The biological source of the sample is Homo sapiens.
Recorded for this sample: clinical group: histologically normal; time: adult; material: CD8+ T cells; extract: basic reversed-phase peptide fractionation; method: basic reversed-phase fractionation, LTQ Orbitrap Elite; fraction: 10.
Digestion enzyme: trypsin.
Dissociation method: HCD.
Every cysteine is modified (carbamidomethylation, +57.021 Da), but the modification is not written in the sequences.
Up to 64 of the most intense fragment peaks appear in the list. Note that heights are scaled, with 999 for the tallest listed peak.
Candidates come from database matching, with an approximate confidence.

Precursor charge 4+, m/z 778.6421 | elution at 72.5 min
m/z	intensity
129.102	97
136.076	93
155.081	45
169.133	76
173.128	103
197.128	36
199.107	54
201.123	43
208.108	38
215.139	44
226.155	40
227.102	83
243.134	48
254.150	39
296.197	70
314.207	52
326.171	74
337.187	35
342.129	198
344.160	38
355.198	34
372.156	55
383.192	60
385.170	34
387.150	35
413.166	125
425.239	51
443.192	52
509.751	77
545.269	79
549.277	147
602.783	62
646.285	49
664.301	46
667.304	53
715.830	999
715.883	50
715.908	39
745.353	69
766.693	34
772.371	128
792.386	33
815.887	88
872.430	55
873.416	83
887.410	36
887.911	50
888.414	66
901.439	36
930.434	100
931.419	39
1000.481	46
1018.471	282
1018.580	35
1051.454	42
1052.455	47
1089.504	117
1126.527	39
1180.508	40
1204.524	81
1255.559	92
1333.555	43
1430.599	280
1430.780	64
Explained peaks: {"internal GP": 155.081, "internal PV-CO": 169.133, "internal LS-CO": 173.128, "internal PV": 197.128, "internal PE-CO": 199.107, "internal LS": 201.123, "internal EL-CO": 215.139, "internal PE": 227.102, "internal EL": 243.134, "internal GPV": 254.150, "internal LLS-H2O": 296.197, "internal LLS": 314.207, "internal PVE": 326.171, "internal PEK-H2O": 337.187, "internal PED": 342.129, "internal PEK": 355.198, "b3-NH3": 372.156, "internal GPVE": 383.192, "internal EEQ": 387.150, "internal PEDA": 413.166, "y8^2+": 509.751, "y9^2+": 545.269, "y4": 549.277, "y10^2+": 602.783, "b5": 646.285, "y5": 664.301, "y11^2+": 667.304, "y12^2+": 715.830, "b6": 745.353, "y13^2+": 772.371, "y14^2+": 815.887, "y15^2+": 872.430, "b7": 873.416, "b8": 930.434, "y8-H2O": 1000.481}
Assignment: MKEEQVQGPVELLSIPEDAPEKDWTSR
Assignment confidence: confident
Elemental formula: C135H215N35O47S; Theoretical neutral mass: 3110.5230 Da; Explained intensity: 63%; From protein: ESF1 homolog (ESF1, Q9H501); Protein positions: 394-420; Protein's organism: Homo sapiens; Measured neutral mass: 3110.539 Da; Order taken from the database: M1-Q5, P9-L12, P20-K22, W24-R27